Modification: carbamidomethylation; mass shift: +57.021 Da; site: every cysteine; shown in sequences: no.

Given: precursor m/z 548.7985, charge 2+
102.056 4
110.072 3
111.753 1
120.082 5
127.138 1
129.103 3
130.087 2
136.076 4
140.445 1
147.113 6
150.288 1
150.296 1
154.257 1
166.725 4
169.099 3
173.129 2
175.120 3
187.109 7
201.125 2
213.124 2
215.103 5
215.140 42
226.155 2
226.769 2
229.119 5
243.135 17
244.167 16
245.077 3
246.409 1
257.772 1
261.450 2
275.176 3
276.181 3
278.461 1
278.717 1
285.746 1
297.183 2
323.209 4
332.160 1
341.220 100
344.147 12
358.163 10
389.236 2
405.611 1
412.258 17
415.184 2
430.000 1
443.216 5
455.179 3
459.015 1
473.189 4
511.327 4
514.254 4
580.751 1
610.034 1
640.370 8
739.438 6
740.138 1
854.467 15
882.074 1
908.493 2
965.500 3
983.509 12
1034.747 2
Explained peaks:
m/z 147.113: y1 +K
m/z 244.167: y2 +P
m/z 341.220: y3 +P
m/z 412.258: y4 +A
m/z 511.327: y5 +V
m/z 640.370: y6 +E
m/z 739.438: y7 +V
m/z 854.467: y8 +D
m/z 983.509: y9 +E
m/z 243.135: b2 +IE
m/z 358.163: b3 +D
m/z 129.103: y1-H2O
m/z 130.087: y1-NH3
m/z 226.155: y2-H2O
m/z 323.209: y3-H2O
m/z 965.500: y9-H2O
m/z 215.140: a2
m/z 169.099: AP internal
m/z 187.109: DV-CO internal
m/z 201.125: VE-CO internal
m/z 215.103: DV internal
m/z 229.119: VE internal
m/z 245.077: ED internal
m/z 344.147: EDV internal
m/z 443.216: DVEV internal
m/z 473.189: EDVE internal
m/z 102.056: imm(E)
Suggested sequence: IEDVEVAPPK (confidence 99%)
Chemical formula: C49H81N11O17; Calculated monoisotopic mass: 1095.5812 Da; Mass error: +1.1 ppm; Explained intensity: 81%; Bond coverage: 9 of 9; Protein's organism: Homo sapiens; Observed mass: 1095.582 Da

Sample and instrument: Species: Homo sapiens. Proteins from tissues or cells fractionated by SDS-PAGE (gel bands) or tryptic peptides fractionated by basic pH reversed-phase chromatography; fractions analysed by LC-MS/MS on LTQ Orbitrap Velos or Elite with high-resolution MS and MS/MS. Experimental condition: clinical group: histologically normal; time: adult; material: liver; extract: basic reversed-phase peptide fractionation; method: basic reversed-phase fractionation, LTQ Orbitrap Velos; fraction: 03. Fragmentation type: HCD.